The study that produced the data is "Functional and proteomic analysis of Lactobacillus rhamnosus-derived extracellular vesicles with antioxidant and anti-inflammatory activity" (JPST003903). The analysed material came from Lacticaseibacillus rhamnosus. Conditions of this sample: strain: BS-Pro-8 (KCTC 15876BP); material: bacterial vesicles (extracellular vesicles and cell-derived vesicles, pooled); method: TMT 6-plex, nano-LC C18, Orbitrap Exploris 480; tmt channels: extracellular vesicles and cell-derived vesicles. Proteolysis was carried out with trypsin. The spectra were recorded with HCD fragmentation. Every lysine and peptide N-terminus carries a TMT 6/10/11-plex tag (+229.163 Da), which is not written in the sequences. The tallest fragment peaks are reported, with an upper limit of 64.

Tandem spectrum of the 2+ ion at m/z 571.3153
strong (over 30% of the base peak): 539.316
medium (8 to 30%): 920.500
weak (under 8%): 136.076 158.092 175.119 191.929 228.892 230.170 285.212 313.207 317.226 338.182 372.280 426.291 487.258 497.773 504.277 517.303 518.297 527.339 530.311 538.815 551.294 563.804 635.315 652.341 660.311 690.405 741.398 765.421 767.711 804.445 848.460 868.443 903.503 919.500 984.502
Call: M(ox)LTYNVR
Match confidence: 0.90
PTMs: oxidation on M1
Formula: C47[13C]4H85N12[15N]O14S
Matched intensity: 71%
Backbone bonds with an ion: 5 of 6
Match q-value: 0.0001
Species: Lacticaseibacillus rhamnosus
Observed mass: 1140.616 Da
Peak annotations:
  539.316 parent-CH4SO^2
  175.119 y1
  804.445 b5-CH4SO
  230.170 cleaved tag
  527.339 b3-CH4SO
  551.294 y4
  136.076 imm(Y)
  690.405 b4-CH4SO
  652.341 y5
  765.421 y6
  635.315 y5-NH3
  868.443 b5
  158.092 y1-NH3
  426.291 b2-CH4SO